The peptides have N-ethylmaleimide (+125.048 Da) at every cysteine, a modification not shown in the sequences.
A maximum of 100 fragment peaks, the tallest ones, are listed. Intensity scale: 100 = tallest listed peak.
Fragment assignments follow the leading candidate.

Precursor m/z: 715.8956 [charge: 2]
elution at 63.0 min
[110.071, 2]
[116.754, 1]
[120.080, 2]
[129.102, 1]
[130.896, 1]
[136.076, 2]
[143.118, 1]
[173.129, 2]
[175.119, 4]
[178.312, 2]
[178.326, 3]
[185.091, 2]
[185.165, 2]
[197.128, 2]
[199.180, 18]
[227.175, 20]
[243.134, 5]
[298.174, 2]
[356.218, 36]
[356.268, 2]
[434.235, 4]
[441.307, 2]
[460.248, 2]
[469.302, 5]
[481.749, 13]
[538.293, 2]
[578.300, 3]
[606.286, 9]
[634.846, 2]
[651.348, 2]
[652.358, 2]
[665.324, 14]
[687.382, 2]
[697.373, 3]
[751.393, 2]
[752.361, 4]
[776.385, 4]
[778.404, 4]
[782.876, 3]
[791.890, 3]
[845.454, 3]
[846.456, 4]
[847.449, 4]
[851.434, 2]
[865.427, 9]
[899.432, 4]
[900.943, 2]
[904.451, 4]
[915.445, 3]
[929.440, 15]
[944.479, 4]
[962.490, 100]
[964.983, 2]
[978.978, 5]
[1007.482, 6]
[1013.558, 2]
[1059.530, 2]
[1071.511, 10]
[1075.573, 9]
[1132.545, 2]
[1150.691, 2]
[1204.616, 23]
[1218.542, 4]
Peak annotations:
* 175.119 = y1
* 665.324 = y7
* 778.404 = y8
* 962.490 = y10
* 481.749 = y10^2
* 1075.573 = y11
* 538.293 = y11^2
* 1204.616 = y12
* 227.175 = b2
* 356.218 = b3
* 469.302 = b4
* 944.479 = y10-H2O
* 199.180 = a2
* 441.307 = a4
* 185.091 = int(PS)
* 243.134 = int(IE)
* 298.174 = int(LPS)
Rank 1: IIELPSISSSSAAR - 0.99
Mods: none
Chemical formula: C61H107N17O22
Monoisotopic mass: 1429.7777 Da
Error: -0.7 ppm
Explained intensity: 63%
Cleavages seen: 6 of 13
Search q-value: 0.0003
Observed mass: 1429.777 Da
Order not fixed by the main ion series: P5-S6, S8-A13

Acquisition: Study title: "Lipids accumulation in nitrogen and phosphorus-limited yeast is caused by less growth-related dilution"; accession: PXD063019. The study covers Yarrowia lipolytica and Rhodotorula toruloides. The sample: strain: IFO0880; material: cells; method: label-free data-dependent acquisition, Orbitrap Fusion Lumos. The proteins underwent trypsin digestion. Fragmentation was done with HCD.